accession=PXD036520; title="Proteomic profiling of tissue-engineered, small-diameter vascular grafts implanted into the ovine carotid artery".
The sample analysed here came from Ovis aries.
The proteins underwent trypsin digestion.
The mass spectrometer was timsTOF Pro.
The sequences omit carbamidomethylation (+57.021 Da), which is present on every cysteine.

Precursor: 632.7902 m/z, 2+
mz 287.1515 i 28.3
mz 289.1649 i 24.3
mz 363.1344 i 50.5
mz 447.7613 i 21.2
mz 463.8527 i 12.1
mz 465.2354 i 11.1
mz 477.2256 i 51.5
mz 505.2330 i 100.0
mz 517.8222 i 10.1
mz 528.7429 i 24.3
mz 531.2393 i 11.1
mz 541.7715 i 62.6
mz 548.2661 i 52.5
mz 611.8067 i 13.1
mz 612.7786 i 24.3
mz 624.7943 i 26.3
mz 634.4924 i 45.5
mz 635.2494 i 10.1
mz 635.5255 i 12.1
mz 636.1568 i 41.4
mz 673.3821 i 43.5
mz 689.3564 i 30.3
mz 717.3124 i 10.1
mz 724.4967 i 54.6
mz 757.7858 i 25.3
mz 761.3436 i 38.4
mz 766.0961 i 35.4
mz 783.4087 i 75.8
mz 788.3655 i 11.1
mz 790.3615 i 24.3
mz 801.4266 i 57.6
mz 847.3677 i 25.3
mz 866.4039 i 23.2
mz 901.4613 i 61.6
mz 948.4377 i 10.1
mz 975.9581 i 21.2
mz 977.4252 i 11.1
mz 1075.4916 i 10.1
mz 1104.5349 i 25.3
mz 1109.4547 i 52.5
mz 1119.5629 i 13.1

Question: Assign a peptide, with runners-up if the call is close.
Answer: [Acetyl]-MFRAPDSEGGR [0.99]

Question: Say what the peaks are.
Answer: 505.2330 y(5), 548.2661 b(4), 477.2256 b(3), 847.3677 b(7), 289.1649 y(3), 531.2393 b(4)-NH3, 788.3655 y(8), 717.3124 y(7)

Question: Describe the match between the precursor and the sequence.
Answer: Error in ppm: -0.6 (calculated m/z 632.7906).

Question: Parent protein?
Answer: Jupiter microtubule associated homolog 2 (JPT2, A0AC11CR50), residues 30 to 40; the same sequence is also encoded elsewhere (other genes: 1).

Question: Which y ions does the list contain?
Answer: y3, y5, y7 and y8.

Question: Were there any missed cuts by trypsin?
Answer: No cut occurred after R3, so the count is 1.